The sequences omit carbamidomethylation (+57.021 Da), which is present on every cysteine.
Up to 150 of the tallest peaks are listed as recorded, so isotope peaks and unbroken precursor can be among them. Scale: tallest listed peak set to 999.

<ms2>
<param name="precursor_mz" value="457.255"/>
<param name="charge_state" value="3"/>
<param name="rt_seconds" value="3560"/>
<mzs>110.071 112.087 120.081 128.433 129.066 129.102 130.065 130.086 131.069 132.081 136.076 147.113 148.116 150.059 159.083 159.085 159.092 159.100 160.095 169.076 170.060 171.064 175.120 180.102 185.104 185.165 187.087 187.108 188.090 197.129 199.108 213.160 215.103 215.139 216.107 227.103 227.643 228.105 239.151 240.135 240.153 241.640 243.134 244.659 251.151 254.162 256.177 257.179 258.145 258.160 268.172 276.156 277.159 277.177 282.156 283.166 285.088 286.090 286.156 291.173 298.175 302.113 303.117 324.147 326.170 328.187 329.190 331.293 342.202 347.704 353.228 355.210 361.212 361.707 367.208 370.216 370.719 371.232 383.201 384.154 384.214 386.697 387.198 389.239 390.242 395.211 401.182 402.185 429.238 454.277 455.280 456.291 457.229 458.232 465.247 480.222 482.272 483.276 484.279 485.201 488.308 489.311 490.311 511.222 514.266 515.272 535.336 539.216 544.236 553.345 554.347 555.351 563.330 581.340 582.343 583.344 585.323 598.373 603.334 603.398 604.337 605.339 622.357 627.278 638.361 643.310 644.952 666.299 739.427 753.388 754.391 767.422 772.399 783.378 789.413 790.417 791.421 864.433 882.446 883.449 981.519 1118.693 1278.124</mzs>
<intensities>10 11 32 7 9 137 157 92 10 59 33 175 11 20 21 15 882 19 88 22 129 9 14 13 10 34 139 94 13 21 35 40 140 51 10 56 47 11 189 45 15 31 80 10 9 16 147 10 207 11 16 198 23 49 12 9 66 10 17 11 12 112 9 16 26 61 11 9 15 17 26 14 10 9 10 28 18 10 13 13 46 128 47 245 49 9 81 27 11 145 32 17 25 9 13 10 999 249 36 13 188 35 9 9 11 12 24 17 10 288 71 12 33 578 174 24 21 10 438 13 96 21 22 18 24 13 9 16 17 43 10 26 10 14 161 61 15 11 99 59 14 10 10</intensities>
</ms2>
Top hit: VRPEVWDVLEK - confident
Modified residues: none
Share of listed intensity explained: 84%
Cleavages seen: 9 of 10
Protein: DNA-directed RNA polymerase subunit beta' (rpoC, A0A857DFG1)
Protein positions: 393-403
Neutral mass: 1368.743 Da
Identified fragments: 482.27 [b4] | 159.09 [immonium W] | 581.34 [b5] | 603.33 [y5] | 553.35 [a5] | 483.28 [b4 M+1] | 389.24 [y3] | 258.15 [y2-H2O] | 276.16 [y2] | 239.15 [b2-NH3] | 488.31 [y4] | 147.11 [y1] | 582.34 [b5 M+1] | 789.41 [y6] | 256.18 [b2] | 454.28 [a4] | 215.10 [internal DV] | 129.10 [y1-H2O] | 386.70 [y6-NH3^2+] | 302.11 [internal WD] | 882.45 [b7] | 604.34 [y5 M+1] | 187.11 [internal DV-CO] | 130.09 [y1-NH3] | 160.10 [immonium W M+1] | 401.18 [internal VWD] | 243.13 [internal LE] | 554.35 [a5 M+1] | 790.42 [y6 M+1] | 328.19 [internal DVL] | 883.45 [b7 M+1] | 227.10 [internal PE] | 215.14 [internal LE-CO] | 390.24 [y3 M+1] | 387.20 [y6-NH3^2+ M+1] | 384.21 [b6^2+] | 213.16 [internal VL] | 484.28 [b4 M+2] | 489.31 [y4 M+1] | 199.11 [internal PE-CO] | 185.17 [internal VL-CO] | 563.33 [b5-H2O] | 455.28 [a4 M+1] | 120.08 [b2-NH3^2+] | 241.64 [b4^2+] | 402.19 [internal VWD M+1] | 326.17 [internal PEV] | 767.42 [b6] | 353.23 [b3] | 457.23 [internal DVLE] | 583.34 [b5 M+2] | 277.16 [y2 M+1] | 605.34 [y5 M+2] | 585.32 [y5-H2O] | 627.28 [internal PEVWD] | 286.16 [internal VW] | 739.43 [a6] | 254.16 [internal RP] | 791.42 [y6 M+2] | 342.20 [internal VLE] | 240.15 [b2-NH3 M+1] | 981.52 [b8] | 383.20 [internal RPE] | 465.25 [b4-NH3] | 555.35 [a5 M+2] | 291.17 [b5^2+] | 514.27 [internal WDVL] | 112.09 [immonium R-NH3] | 258.16 [internal VW-CO] | 864.43 [b7-H2O] | 228.11 [internal PE M+1] | 148.12 [y1 M+1] | 329.19 [internal DVL M+1] | 257.18 [b2 M+1] | 244.66 [y4^2+] | 371.23 [y3-H2O] | 216.11 [internal DV M+1] | 303.12 [internal WD M+1] | 490.31 [y4 M+2] | 458.23 [internal DVLE M+1] | 395.21 [y6^2+]

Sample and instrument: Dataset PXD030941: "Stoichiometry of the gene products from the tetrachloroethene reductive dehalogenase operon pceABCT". The sample is from Dehalobacter restrictus. The sample was digested using trypsin. Fragmentation by HCD; spectra measured on Orbitrap Exploris 480.